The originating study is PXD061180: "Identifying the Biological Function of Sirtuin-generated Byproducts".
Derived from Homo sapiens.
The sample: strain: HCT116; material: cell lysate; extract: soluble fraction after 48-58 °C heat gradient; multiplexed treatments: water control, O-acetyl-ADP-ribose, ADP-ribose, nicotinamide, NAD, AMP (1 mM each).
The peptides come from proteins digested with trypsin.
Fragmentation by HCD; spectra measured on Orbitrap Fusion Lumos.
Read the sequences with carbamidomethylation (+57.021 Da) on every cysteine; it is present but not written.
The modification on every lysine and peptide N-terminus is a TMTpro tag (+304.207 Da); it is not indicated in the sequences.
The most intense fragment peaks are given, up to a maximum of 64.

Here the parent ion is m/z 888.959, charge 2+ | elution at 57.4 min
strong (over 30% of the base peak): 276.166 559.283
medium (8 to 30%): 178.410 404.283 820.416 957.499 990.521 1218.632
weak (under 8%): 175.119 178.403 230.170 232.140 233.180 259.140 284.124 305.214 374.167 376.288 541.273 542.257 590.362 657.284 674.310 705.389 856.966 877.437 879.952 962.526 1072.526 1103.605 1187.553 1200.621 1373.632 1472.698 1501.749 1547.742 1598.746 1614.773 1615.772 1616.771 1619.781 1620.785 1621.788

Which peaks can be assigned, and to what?
175.119: y1, 259.140: y2-NH3, 276.166: y2, 284.124: internal-DPA, 305.214: intact tag, 374.167: y3-NH3, 376.288: a1, 404.283: b1, 541.273: y5-H2O, 542.257: y5-NH3, 559.283: y5, 590.362: b2, 657.284: y6-NH3, 674.310: y6, 705.389: b3, 820.416: b4, 877.437: b5, 879.952: p-H2O++, 957.499: y9, 962.526: a6, 990.521: b6, 1072.526: y10, 1103.605: b7, 1187.553: y11, 1200.621: b8-H2O, 1218.632: b8, 1373.632: y12, 1501.749: b11

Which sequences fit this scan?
{"VWDDGIIDPADTR": 0.99}